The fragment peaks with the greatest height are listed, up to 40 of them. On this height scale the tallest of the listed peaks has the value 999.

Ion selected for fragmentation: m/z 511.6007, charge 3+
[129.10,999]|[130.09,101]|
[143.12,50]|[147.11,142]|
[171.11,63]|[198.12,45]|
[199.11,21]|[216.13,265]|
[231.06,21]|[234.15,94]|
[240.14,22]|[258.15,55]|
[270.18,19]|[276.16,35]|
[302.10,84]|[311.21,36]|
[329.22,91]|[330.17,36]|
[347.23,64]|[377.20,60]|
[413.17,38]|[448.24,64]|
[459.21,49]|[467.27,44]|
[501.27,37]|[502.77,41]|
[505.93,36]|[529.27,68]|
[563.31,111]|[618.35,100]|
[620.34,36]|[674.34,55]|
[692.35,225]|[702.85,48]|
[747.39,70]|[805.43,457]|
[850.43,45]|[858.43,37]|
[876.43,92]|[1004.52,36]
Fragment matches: 147.11 y1, 276.16 y2, 377.20 y3, 448.24 y4, 618.35 y6, 747.39 y7, 876.43 y8, 1004.52 y9, 502.77 y9 2+, 702.85 y13 2+, 129.10 y1-H2O, 130.09 y1-NH3, 258.15 y2-H2O, 858.43 y8-H2O, 413.17 b4-NH3, 216.13 a2, 505.93 precursor-NH3 3+, 302.10 int. DDA
Peptide candidates: {"KDDAVKEEGLATEK": "99%"}
PTMs: none
Formula: C64H109N17O26
Theoretical neutral mass: 1531.7730 Da
Precursor error: +4.8 ppm
Intensity explained: 58%
Backbone bonds with an ion: 9 of 13
Measured neutral mass: 1531.780 Da

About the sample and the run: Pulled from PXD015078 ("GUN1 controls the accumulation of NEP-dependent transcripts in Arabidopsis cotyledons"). The sample was sourced from Arabidopsis thaliana. The enzyme used for digestion was trypsin. Recorded on Q Exactive.